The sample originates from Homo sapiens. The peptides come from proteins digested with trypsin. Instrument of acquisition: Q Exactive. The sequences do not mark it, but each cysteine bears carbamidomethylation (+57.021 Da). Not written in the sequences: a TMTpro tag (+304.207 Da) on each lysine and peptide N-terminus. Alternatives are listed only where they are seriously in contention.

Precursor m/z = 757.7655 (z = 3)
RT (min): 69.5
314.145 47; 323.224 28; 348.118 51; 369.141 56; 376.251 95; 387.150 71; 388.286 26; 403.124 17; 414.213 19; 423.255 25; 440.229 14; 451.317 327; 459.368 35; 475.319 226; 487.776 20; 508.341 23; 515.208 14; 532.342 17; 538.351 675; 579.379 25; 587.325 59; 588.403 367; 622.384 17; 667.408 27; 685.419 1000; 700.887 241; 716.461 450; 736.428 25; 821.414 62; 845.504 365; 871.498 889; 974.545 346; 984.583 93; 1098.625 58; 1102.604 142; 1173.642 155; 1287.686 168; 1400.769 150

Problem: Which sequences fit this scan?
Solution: AVLQEEQANLWFSK (very likely, 90%)

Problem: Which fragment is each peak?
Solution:
- y1, 451.317
- y2, 538.351
- y3, 685.419
- y4, 871.498
- y5, 984.583
- y6, 1098.625
- b1, 376.251
- b2, 475.319
- b3, 588.403
- b4, 716.461
- b5, 845.504
- b6, 974.545
- b7, 1102.604
- b8, 1173.642
- b9, 1287.686
- b10, 1400.769
- y3-H2O, 667.408
- int QAN, 314.145
- int QEE-H2O, 369.141
- int QEE, 387.150
- int NLW, 414.213
- int QEEQ, 515.208

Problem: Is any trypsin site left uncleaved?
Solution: None were missed.

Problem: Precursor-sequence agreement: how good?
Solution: Referenced to the computed m/z of 757.7591, the error is +8.4 ppm.

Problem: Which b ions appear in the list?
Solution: b1, b2, b3, b4, b5, b6, b7, b8, b9 and b10.

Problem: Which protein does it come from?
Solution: pre-rRNA 2'-O-ribose RNA methyltransferase FTSJ3 (FTSJ3, Q8IY81), residues 519 to 532.